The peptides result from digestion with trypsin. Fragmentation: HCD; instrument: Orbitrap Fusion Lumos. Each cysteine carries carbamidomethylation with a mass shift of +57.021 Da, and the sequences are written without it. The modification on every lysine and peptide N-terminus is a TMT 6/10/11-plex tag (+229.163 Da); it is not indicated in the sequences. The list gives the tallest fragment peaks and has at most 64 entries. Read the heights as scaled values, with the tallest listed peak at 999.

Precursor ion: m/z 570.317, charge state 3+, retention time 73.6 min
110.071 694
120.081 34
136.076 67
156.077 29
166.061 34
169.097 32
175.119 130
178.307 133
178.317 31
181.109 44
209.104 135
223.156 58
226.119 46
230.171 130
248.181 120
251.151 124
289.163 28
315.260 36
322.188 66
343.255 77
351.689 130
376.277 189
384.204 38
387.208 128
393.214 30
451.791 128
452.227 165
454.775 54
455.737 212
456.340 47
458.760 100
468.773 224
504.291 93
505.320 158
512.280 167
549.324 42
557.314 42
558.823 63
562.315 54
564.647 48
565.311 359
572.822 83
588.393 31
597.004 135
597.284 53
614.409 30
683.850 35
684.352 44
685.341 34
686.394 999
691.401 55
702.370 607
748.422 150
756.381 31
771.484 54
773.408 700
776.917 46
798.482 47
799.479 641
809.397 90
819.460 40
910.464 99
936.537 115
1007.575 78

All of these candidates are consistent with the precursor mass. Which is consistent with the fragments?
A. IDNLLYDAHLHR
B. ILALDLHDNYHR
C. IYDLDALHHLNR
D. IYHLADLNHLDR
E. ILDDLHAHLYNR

Candidate E. Matching the b and y ions to the spectrum gives 5 for A, 4 for B, 4 for C, 5 for D and 21 for E.

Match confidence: very strong, 99%
Interpreted peaks: immonium H (110.07); immonium Y (136.08); y1 (175.12); internal HA-CO (181.11); internal HA (209.10); internal LH-CO (223.16); tag ion (230.17); internal LH (251.15); y2 (289.16); a1 (315.26); internal LHA (322.19); b1 (343.26); y5++ (351.69); y6++ (387.21); y3 (452.23); y7++ (455.74); b2 (456.34); b6++ (468.77); b7++ (504.29); y8++ (512.28); parent-NH3+++ (564.65); y4 (565.31); b8++ (572.82); y11++ (683.85); y11++ isotope (684.35); y5-NH3 (685.34); b4 (686.39); y5 (702.37); y6-NH3 (756.38); a5 (771.48); y6 (773.41); b5 (799.48); y7 (910.46); b6 (936.54); b7 (1007.58)